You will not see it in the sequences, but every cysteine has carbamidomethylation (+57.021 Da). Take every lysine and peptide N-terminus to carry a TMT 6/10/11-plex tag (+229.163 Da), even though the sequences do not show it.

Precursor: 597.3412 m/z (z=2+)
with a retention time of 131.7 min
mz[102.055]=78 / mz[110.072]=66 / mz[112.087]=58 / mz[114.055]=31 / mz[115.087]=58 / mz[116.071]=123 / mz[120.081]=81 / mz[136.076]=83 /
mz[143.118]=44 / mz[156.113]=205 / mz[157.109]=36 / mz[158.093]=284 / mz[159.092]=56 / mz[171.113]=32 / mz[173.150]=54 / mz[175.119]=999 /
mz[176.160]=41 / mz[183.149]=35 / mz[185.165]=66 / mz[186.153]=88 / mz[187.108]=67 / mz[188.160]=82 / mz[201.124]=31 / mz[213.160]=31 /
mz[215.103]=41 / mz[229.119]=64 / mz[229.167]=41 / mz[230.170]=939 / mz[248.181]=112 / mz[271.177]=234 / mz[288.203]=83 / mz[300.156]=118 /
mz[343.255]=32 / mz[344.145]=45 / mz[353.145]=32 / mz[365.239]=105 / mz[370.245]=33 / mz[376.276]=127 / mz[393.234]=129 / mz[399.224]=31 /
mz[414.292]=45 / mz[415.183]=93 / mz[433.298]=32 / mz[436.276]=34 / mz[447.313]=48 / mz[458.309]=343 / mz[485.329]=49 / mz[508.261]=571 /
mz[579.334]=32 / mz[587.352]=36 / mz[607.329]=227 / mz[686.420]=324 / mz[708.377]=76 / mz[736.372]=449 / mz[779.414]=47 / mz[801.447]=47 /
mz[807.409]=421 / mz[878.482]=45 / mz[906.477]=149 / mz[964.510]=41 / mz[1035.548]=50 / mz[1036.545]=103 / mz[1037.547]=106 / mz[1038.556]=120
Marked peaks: 102.055 is immonium E; 112.087 is immonium R-NH3; 136.076 is immonium Y; 143.118 is internal AV-CO; 157.109 is y1-H2O; 158.093 is y1-NH3; 171.113 is internal AV; 175.119 is y1; 185.165 is internal VL-CO; 187.108 is internal DV-CO; 201.124 is internal VE-CO; 213.160 is internal VL; 215.103 is internal DV; 229.119 is internal VE; 230.170 is cleaved tag; 271.177 is y2-NH3; 288.203 is y2; 300.156 is internal VEA; 344.145 is internal DVE; 365.239 is a1; 370.245 is y3-NH3; 393.234 is b1; 399.224 is internal VEAV; 415.183 is internal DVEA; 458.309 is y4; 508.261 is b2; 579.334 is a3; 587.352 is y5; 607.329 is b3; 686.420 is y6; 708.377 is a4; 736.372 is b4; 779.414 is a5; 801.447 is y7; 807.409 is b5; 878.482 is a6; 906.477 is b6
Possible peptides:
1) YDVEAVLR - 99%
PTMs: only the fixed ones; Formula: C51[13C]4H89N12[15N]O16; Error: +2.0 ppm; Explained intensity: 77%; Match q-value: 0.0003; Stretches of unproven order: none

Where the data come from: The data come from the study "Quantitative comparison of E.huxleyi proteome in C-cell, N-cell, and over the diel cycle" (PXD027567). Sample organism: Emiliania huxleyi. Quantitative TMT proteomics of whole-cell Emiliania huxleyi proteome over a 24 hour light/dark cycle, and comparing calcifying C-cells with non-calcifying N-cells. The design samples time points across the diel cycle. Protein cleavage by trypsin. Data were collected with HCD fragmentation on Q Exactive HF.